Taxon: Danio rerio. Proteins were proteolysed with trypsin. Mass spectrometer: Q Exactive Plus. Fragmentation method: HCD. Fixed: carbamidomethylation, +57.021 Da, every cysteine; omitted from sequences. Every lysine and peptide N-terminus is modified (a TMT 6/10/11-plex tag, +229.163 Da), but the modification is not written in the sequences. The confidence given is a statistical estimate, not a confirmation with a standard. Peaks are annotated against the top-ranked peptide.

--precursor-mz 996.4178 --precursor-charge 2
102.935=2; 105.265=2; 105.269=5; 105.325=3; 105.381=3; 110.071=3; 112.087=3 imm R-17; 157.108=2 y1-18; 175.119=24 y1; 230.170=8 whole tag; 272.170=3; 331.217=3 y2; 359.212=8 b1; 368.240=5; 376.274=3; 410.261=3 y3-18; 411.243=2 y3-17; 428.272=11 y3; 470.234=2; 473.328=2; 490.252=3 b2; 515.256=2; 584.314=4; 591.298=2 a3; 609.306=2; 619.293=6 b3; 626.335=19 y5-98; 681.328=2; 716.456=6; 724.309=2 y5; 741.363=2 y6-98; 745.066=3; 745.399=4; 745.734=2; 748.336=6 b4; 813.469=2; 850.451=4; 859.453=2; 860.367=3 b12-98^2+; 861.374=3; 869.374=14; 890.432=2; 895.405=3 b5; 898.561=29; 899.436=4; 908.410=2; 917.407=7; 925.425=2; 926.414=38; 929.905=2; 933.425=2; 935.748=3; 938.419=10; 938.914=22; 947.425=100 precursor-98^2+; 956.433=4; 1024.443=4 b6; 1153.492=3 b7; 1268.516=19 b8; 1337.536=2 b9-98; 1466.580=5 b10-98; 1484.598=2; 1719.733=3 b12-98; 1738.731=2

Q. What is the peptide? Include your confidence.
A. EMEEFEEDS(+79.97)EPRR (99%)